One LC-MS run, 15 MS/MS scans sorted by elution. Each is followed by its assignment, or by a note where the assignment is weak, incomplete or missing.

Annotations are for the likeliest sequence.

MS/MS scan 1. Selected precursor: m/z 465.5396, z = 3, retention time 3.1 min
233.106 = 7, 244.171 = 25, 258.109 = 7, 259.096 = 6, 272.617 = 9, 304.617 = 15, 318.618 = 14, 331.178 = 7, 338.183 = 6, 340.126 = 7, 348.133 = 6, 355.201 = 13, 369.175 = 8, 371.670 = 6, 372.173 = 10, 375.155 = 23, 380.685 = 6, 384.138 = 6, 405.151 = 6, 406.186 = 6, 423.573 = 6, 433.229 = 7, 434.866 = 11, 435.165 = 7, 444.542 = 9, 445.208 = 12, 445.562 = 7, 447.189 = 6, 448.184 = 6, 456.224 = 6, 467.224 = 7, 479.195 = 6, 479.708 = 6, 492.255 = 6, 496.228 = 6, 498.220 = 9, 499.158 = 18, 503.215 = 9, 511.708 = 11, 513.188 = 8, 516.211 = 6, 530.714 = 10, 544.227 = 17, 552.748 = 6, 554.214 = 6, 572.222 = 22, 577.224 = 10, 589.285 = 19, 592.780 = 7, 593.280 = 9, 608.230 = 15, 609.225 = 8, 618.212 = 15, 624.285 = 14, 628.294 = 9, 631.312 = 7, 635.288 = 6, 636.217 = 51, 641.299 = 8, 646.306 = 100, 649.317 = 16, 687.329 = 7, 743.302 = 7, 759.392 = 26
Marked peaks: 589.285: y5+, 646.306: y6+, 759.392: y7+, 499.158: b4+, 636.217: b5+, 318.618: b5++, 375.155: b6++, 447.189: b8++, 511.708: b9++, 355.201: y3-H2O+, 628.294: y6-H2O+, 618.212: b5-H2O+, 384.138: a3+, 608.230: a5+, 259.096: EE internal, 338.183: SHL internal, 340.126: HDS internal
Rank 1: [Formyl]-MHDSHLGSEEPK
Certainty: 0.80
Alternative assignments: MHDS[Formyl]HLGSEEPK 0.10
Source protein: Excitatory amino acid transporter 2 (SLC1A2, P43004)

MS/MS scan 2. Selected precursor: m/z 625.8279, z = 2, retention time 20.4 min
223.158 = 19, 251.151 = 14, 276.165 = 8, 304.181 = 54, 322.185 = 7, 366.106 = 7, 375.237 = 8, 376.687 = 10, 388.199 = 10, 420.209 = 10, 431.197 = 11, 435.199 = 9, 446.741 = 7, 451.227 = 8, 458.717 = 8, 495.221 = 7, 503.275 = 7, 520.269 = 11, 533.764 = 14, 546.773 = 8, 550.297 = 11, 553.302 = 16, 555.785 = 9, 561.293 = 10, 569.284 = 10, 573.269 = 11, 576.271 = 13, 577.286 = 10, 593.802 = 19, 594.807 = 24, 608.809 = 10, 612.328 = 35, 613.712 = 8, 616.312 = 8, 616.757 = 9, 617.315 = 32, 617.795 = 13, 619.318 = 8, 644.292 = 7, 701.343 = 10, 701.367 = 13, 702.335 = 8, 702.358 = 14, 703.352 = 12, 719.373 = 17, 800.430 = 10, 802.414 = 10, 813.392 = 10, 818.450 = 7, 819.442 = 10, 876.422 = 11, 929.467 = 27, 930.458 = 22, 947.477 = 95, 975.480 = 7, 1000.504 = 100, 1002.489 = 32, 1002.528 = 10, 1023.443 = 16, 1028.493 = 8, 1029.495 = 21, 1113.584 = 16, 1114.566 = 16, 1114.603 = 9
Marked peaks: 276.165: y2+, 375.237: y3+, 701.367: y6+, 800.430: y7+, 929.467: y8+, 1000.504: y9+, 1113.584: y10+, 251.151: b2+, 322.185: b3+, 451.227: b4+, 550.297: b5+, 619.318: b6+, 876.422: b8+, 975.480: b9+, 304.181: b3-H2O+, 223.158: a2+, 617.315: precursor-NH3++
Rank 1: HIAEVS[Dehydrated]QEVTR
Certainty: 0.60
Alternative assignments: HIAEVSQE[Dehydrated]VTR 0.25; something unlisted 0.15
Source protein: Syntaxin-binding protein 1 (STXBP1, P61764)

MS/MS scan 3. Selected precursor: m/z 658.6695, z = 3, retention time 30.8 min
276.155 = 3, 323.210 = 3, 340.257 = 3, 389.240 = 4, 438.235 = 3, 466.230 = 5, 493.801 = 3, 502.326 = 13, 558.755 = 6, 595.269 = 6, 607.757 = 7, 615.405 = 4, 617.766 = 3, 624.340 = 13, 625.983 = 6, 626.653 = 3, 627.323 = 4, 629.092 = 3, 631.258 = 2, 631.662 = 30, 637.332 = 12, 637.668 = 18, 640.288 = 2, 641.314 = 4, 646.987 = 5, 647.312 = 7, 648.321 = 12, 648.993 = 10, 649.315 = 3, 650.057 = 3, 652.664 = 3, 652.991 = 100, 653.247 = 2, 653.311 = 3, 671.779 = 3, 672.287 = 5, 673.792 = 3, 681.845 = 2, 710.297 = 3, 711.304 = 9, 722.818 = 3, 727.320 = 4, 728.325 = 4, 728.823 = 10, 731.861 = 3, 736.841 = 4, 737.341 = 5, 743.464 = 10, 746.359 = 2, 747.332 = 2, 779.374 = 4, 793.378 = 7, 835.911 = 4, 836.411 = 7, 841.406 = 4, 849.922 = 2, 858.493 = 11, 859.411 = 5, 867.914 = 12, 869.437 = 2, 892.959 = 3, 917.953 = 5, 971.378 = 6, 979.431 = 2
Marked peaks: 276.155: y2+, 389.240: y3+, 502.326: y4+, 615.405: y5+, 743.464: y6+, 858.493: y7+, 493.801: y8++, 558.755: b9++, 736.841: b12++, 793.378: b13++, 849.922: b14++, 971.378: b8-NH3+, 607.757: b10-NH3++, 671.779: b11-NH3++, 728.325: b12-NH3++, 841.406: b14-NH3++, 652.664: precursor-H2O+++, 652.991: precursor-NH3+++, 340.257: ILL internal, 737.341: b12++ M+1
Rank 1: [Formyl]-KVENEDMNKDQILLEK
Certainty: 0.30
Alternative assignments: K[Formyl]VENEDMNKDQILLEK 0.10; something unlisted 0.60

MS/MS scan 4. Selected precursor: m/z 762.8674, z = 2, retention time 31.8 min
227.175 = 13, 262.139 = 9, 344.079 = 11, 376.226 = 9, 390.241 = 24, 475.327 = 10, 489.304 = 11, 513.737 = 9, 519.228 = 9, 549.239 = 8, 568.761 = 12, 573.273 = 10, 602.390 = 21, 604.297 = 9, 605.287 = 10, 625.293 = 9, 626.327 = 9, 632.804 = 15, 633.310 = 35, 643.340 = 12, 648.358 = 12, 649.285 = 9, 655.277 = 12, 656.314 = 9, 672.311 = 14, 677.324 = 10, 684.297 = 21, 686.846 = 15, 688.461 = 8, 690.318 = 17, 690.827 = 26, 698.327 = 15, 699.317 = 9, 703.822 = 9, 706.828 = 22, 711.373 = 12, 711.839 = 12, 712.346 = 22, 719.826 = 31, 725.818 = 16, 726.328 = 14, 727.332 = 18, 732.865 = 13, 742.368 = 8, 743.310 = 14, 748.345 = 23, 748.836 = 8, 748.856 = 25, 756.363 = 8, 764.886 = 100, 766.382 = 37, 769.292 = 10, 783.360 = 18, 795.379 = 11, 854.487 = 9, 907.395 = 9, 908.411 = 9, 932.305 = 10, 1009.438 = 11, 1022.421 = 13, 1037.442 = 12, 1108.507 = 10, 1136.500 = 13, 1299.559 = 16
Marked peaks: 262.139: y2+, 489.304: y4+, 1022.421: y8+, 227.175: b2+, 390.241: b3+, 602.390: b5+, 907.395: b7+
Rank 1: IIYIVHDEVKDK with an iron(III) ion in place of three protons (+52.911 Da) (unlocalised)
Certainty: 0.40
Alternative assignments: something unlisted 0.60

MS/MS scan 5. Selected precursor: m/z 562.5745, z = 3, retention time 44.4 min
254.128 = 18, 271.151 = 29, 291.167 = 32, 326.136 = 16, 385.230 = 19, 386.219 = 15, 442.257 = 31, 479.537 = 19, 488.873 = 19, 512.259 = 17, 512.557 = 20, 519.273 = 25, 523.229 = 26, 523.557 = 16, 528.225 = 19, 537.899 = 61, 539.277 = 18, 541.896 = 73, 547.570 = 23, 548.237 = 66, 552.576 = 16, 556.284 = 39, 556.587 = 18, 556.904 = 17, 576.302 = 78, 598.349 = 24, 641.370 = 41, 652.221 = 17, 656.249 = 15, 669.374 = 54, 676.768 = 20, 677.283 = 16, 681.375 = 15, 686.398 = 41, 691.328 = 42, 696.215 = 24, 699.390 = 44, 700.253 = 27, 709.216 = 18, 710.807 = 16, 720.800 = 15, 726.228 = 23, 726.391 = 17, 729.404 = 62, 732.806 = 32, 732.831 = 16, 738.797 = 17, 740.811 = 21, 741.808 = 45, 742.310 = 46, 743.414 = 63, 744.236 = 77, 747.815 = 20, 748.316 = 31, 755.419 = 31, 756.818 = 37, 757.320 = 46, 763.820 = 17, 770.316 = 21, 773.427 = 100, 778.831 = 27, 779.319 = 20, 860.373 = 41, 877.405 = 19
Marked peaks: 291.167: y3+, 519.273: y5+, 576.302: y6+, 744.236: y7+, 271.151: b2+, 556.284: b5+, 669.374: b6+, 741.808: b13++, 770.316: b14++, 726.228: y7-H2O+, 254.128: b2-NH3+, 641.370: a6+, 556.904: precursor-NH3+++, 742.310: b13++ M+1
Rank 1: NRPTSISWDGLDSGK and an iron(III) ion in place of three protons (+52.911 Da), position not fixed by the fragments
Certainty: 0.90
Source protein: Phosphatidylethanolamine-binding protein 1 (PEBP1, P30086)

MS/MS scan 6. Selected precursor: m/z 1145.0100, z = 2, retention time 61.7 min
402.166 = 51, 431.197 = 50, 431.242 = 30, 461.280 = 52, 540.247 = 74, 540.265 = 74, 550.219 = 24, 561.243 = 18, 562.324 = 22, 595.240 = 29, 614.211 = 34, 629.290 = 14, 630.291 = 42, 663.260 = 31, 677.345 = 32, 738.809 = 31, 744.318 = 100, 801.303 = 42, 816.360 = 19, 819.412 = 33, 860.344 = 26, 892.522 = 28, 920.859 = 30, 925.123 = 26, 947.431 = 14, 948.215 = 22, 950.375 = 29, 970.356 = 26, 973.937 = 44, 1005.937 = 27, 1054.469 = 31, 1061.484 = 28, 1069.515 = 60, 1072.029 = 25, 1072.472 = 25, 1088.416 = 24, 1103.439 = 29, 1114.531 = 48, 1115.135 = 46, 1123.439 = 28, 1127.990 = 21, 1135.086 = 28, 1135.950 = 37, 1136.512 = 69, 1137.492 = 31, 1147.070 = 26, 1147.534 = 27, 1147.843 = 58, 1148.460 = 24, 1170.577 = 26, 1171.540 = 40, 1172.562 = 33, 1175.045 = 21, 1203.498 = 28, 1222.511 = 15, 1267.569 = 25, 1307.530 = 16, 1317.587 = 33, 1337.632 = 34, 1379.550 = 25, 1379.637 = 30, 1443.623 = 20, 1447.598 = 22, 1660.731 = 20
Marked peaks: 461.280: y4+, 562.324: y5+, 677.345: y6+, 1069.515: y10+, 1170.577: y11+, 1317.587: y12+, 1660.731: y15+, 973.937: y18++, 629.290: b6+, 744.318: b7+, 1307.530: b12+, 540.247: b5-H2O+, 1203.498: b11-NH3+, 1447.598: b14-H2O+, 1136.512: precursor-NH3++
Rank 1: DLNSQADS[Formyl]LM[Oxidation]TSSAFDTSQVK
Certainty: 0.85
Alternative assignments: something unlisted 0.15
Calculated monoisotopic mass: 2288.0114 Da
Source protein: Spectrin alpha chain, non-erythrocytic 1 (SPTAN1, Q13813)

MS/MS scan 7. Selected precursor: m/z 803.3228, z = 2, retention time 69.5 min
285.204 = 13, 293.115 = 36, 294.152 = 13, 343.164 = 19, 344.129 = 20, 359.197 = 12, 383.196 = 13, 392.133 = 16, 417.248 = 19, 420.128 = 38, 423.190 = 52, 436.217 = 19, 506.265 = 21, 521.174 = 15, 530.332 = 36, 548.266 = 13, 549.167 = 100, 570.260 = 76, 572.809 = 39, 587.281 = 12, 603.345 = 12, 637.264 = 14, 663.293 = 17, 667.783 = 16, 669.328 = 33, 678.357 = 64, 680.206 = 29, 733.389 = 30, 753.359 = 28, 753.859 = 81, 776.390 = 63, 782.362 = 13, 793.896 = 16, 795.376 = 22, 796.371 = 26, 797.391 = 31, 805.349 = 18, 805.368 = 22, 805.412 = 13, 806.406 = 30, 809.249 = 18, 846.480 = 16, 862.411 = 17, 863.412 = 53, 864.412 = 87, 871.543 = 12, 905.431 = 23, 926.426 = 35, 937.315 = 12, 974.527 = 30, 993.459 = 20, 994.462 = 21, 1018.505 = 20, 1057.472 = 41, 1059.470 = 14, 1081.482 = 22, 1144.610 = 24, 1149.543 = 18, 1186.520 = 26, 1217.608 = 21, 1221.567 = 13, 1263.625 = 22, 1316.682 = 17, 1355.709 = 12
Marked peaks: 294.152: y2+, 423.190: y3+, 570.260: y4+, 669.328: y5+, 797.391: y6+, 926.426: y7+, 1057.472: y8+, 1186.520: y9+, 420.128: b3+, 549.167: b4+, 680.206: b5+, 809.249: b6+, 937.315: b7+, 506.265: y4-CH4SO+, 733.389: y6-CH4SO+, 392.133: a3+, 521.174: a4+
Rank 1: [Formyl]-MEMEMEQVFEM[Oxidation]K
Certainty: 0.90
Calculated monoisotopic mass: 1604.6231 Da
Source protein: Septin-7 (SEPTIN7, Q16181)

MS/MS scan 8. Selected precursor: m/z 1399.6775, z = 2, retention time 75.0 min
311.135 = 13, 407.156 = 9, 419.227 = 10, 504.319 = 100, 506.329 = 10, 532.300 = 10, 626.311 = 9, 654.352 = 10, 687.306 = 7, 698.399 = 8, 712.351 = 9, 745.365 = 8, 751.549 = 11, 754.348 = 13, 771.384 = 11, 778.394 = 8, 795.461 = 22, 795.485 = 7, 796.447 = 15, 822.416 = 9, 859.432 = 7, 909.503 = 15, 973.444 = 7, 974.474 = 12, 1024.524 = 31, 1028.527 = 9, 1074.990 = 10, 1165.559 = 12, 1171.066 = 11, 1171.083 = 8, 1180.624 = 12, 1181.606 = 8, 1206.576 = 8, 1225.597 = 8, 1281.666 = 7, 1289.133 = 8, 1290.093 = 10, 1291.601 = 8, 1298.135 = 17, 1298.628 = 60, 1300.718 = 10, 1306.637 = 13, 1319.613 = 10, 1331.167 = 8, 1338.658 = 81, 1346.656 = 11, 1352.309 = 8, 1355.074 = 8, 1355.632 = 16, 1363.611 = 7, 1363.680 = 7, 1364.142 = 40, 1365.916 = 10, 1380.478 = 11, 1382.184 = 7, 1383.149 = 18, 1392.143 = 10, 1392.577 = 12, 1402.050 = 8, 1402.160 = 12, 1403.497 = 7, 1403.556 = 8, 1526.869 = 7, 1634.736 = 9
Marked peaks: 504.319: y4+, 698.399: y6+, 795.461: y7+, 909.503: y8+, 1024.524: y9+, 1180.624: y11+, 1281.666: y12+, 1171.066: y20++, 1298.628: y23++, 745.365: b7+, 973.444: b9+, 1290.093: y23-NH3++
Rank 1: TTPTGWTLDQ[Deamidated]C[Propionamide]IQTGVDNPGHPFIK
Certainty: 0.45
Alternative assignments: TTPTGWTLDQC[Propionamide]IQ[Deamidated]TGVDNPGHPFIK 0.35; TTPTGWTLDQC[Propionamide]IQTGVDNPGHPFIK picked at isotope +1 0.05; something unlisted 0.15
Source protein: Creatine kinase U-type, mitochondrial (CKMT1A, P12532)

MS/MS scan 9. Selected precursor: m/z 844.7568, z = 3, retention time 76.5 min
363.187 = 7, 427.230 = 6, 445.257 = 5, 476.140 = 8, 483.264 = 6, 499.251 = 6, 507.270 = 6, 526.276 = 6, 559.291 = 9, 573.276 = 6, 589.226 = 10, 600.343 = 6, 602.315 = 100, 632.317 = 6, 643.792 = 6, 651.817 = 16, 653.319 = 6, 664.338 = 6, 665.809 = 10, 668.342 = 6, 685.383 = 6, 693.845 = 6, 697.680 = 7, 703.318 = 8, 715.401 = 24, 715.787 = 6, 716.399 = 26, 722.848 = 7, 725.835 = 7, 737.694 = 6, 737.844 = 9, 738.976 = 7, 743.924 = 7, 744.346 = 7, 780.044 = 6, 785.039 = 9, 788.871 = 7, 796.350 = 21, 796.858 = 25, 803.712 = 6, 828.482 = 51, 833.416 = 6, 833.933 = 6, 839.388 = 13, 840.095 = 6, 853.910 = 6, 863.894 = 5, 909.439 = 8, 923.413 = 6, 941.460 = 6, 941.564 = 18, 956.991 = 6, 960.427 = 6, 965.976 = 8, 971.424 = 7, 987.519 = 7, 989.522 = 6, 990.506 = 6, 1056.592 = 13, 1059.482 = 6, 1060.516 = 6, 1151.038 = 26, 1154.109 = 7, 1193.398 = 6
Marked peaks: 363.187: y3+, 602.315: y6+, 715.401: y7+, 828.482: y8+, 941.564: y9+, 1056.592: y10+, 987.519: b9+, 651.817: b12++, 796.350: b14++, 909.439: b16++, 965.976: b17++, 664.338: y12-H2O++, 796.858: b14++ M+1
Rank 1: [Formyl]-AKPYEGSILEADC[Propionamide]DILIPAASEK
Certainty: 0.15
Alternative assignments: AKPYEGS[Formyl]ILEADC[Propionamide]DILIPAASEK 0.15; something unlisted 0.70

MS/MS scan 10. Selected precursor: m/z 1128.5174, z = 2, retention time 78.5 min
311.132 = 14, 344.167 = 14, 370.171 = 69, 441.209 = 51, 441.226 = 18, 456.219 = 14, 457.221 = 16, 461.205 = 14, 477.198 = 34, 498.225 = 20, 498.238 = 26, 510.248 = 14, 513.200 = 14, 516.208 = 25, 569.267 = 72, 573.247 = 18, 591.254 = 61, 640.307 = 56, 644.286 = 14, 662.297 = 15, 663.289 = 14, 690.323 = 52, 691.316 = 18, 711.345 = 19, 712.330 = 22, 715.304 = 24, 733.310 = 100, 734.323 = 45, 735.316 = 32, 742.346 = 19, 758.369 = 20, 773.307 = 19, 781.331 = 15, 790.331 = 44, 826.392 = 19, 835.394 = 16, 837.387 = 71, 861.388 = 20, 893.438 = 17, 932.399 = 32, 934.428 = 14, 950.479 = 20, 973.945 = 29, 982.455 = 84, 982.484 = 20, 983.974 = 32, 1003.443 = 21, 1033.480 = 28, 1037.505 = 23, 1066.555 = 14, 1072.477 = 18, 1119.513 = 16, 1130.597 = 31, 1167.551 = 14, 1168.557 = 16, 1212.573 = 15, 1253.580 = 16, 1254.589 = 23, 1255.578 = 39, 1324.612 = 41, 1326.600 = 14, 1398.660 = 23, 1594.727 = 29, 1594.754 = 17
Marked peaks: 591.254: y5+, 690.323: y6+, 837.387: y7+, 950.479: y8+, 1037.505: y9+, 1253.580: y11+, 1324.612: y12+, 1594.754: y16+, 982.455: y20++, 477.198: b4+, 733.310: b7+, 790.331: b8+, 861.388: b9+, 932.399: b10+, 1003.443: b11+, 573.247: y5-H2O+, 973.945: y20-NH3++, 516.208: b5-H2O+, 715.304: b7-H2O+, 773.307: b8-NH3+, 1072.477: b12-H2O+, 1119.513: precursor-H2O++, 370.171: PSGQ internal, 441.209: PSGQA internal, 1254.589: y11+ M+1
Rank 1: [Formyl]-YTPSGQAGAAASESLFVSNHAY
Certainty: 0.85
Alternative assignments: something unlisted 0.15
Calculated monoisotopic mass: 2255.0131 Da
Source protein: Fructose-bisphosphate aldolase A (ALDOA, P04075)

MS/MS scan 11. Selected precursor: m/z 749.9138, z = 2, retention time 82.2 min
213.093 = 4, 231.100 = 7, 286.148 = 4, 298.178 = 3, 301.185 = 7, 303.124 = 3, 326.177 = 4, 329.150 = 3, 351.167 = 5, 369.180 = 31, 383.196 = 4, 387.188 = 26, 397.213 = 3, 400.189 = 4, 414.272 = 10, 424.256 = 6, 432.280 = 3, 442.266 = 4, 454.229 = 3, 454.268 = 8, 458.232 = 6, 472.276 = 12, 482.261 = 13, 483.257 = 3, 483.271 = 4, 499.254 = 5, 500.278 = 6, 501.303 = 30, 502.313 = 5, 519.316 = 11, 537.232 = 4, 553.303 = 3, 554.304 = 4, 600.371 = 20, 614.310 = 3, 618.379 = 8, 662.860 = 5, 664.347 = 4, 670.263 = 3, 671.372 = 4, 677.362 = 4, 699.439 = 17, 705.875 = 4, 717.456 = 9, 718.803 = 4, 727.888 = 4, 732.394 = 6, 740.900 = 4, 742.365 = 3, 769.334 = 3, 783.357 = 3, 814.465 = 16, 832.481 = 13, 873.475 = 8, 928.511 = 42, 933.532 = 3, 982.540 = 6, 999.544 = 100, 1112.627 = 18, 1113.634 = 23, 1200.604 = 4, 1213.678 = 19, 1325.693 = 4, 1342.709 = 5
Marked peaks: none made
Rank 1: unknown

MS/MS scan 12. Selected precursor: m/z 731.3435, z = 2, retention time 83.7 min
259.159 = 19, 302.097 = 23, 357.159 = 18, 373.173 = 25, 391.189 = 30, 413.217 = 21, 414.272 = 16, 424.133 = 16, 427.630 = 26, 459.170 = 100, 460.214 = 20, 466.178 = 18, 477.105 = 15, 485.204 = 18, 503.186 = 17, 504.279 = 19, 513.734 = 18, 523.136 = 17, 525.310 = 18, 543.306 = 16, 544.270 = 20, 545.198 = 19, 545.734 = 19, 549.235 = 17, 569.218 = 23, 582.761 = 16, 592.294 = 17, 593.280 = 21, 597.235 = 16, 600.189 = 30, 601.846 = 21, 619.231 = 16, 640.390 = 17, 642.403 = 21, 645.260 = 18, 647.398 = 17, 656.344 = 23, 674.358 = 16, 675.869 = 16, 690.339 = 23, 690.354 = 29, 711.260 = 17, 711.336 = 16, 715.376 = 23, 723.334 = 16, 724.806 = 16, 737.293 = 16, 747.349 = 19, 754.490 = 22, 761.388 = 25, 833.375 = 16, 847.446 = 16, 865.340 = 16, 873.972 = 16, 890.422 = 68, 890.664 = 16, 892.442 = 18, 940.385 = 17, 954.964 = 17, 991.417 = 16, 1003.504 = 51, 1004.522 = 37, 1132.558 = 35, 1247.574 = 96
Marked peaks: 391.189: y3+, 690.339: y5+, 761.388: y6+, 890.422: y7+, 1003.504: y8+, 1132.558: y9+, 1247.574: y10+, 459.170: b4+, 373.173: y3-H2O+
Rank 1: DVDEIEAWIS[Formyl]EK
Certainty: 0.85
Alternative assignments: something unlisted 0.15
Calculated monoisotopic mass: 1460.6671 Da
Source protein: Spectrin alpha chain, non-erythrocytic 1 (SPTAN1, Q13813)

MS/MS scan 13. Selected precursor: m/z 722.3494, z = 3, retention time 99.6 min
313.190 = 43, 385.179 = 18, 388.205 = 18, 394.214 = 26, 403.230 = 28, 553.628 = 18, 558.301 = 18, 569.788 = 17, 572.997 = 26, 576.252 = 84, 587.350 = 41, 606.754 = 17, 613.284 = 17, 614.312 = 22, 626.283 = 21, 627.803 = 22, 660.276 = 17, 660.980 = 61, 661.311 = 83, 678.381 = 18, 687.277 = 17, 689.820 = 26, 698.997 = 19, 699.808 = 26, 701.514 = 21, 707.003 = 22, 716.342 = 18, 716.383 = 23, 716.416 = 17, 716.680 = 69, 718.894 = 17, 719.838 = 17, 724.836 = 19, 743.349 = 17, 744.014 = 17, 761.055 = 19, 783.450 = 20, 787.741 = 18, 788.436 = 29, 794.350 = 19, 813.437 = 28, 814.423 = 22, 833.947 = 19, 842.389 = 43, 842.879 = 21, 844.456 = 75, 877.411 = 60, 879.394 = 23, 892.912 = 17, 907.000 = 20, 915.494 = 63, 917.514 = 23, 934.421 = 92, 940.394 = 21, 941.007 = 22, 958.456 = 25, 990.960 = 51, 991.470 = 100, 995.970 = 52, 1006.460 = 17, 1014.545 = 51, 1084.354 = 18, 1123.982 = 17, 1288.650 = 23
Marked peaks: 403.230: y3+, 587.350: y5+, 716.383: y6+, 394.214: y7++, 844.456: y8+, 915.494: y9+, 1014.545: y10+, 719.838: y14++, 877.411: y17++, 934.421: y18++, 990.960: y19++, 660.980: y19+++, 716.342: precursor-H2O+++, 716.680: precursor-NH3+++, 661.311: y19+++ M+1, 991.470: y19++ M+1
Rank 1: ALINADELASDVAGAEALLDR and a calcium ion in place of two protons (+37.947 Da), position not fixed by the fragments
Certainty: 0.90
Source protein: Spectrin alpha chain, non-erythrocytic 1 (SPTAN1, Q13813)

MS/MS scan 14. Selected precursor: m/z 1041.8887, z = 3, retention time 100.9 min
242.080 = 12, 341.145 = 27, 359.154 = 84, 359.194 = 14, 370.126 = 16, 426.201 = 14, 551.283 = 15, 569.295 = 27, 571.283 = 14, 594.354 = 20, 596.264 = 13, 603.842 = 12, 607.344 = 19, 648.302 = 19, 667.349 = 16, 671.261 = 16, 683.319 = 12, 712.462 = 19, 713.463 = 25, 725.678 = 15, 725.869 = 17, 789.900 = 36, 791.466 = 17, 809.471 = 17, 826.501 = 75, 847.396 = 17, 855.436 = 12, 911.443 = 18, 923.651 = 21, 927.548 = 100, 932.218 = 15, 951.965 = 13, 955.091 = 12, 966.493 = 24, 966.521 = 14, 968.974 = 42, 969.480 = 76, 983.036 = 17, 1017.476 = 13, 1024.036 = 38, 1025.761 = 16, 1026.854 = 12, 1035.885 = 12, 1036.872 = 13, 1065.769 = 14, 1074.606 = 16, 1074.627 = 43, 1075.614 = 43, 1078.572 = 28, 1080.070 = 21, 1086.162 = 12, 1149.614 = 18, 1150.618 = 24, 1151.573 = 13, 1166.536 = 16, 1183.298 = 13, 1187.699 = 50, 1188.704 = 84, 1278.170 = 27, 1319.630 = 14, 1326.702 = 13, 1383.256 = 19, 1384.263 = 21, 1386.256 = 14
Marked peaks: 712.462: y6+, 826.501: y7+, 927.548: y8+, 1074.627: y9+, 1187.699: y10+, 594.354: y10++, 1080.070: y21++, 1278.170: y25++, 1383.256: y27++, 359.154: b4+, 569.295: b6+, 1078.572: b11+, 1149.614: b12+, 809.471: y7-NH3+, 242.080: b3-H2O+, 341.145: b4-H2O+, 551.283: b6-H2O+, 1035.885: precursor-H2O+++, 607.344: PLPAEV internal, 1150.618: b12+ M+1
Rank 1: DGSVPLPAEVLAGGC[Propionamide]AGGSQVIFTNPLE[Methyl]IVK
Certainty: 0.35
Alternative assignments: something unlisted 0.65

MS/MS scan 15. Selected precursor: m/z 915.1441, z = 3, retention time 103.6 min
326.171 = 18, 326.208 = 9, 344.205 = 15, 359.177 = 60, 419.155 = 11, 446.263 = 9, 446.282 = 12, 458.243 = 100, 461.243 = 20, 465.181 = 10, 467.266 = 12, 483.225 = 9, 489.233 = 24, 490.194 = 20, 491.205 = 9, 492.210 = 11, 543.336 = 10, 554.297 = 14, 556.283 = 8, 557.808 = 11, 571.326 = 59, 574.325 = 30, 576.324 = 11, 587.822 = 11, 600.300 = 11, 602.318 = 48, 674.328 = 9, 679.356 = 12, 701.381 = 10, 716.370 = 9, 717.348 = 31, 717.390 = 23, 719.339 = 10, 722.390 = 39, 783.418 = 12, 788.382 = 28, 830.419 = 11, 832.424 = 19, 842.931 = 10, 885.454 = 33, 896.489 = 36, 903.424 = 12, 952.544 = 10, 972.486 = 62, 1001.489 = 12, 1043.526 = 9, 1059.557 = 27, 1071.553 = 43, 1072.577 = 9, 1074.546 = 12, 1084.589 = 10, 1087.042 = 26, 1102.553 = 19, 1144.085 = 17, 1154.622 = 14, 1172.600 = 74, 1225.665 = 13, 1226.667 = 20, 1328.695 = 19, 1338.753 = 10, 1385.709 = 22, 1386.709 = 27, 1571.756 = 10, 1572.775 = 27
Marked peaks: 446.282: y3+, 722.390: y5+, 885.454: y6+, 972.486: y7+, 1071.553: y8+, 1172.600: y9+, 1328.695: y11+, 1385.709: y12+, 1571.756: y14+, 842.931: y15++, 1087.042: y19++, 359.177: b3+, 458.243: b4+, 571.326: b5+, 783.418: b7+, 896.489: b8+, 1059.557: b9+, 554.297: b5-NH3+, 1154.622: b10-H2O+, 543.336: a5+, 326.171: IPD internal, 489.233: PDLY internal, 602.318: PDLYL internal, 717.348: PDLYLN[Deamidated] internal, 1386.709: y12+ M+1
Rank 1: NIMVIPDLYLN[Deamidated]AGGVTVSYFEWLK
Certainty: 0.95
Calculated monoisotopic mass: 2742.3979 Da
Source protein: Glutamate dehydrogenase 1, mitochondrial (GLUD1, P00367)

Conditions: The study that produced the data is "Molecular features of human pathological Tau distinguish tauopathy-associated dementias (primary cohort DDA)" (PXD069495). Species: Homo sapiens. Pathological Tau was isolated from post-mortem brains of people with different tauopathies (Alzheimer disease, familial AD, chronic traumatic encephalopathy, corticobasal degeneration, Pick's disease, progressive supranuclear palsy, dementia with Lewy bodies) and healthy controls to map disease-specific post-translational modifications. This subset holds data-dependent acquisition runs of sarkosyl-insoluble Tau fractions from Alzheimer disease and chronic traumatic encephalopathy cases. Recorded for this sample: material: cerebral cortex; clinical group: chronic traumatic encephalopathy; extract: sarkosyl-insoluble fraction. Digested with trypsin. Acquisition instrument: timsTOF Pro.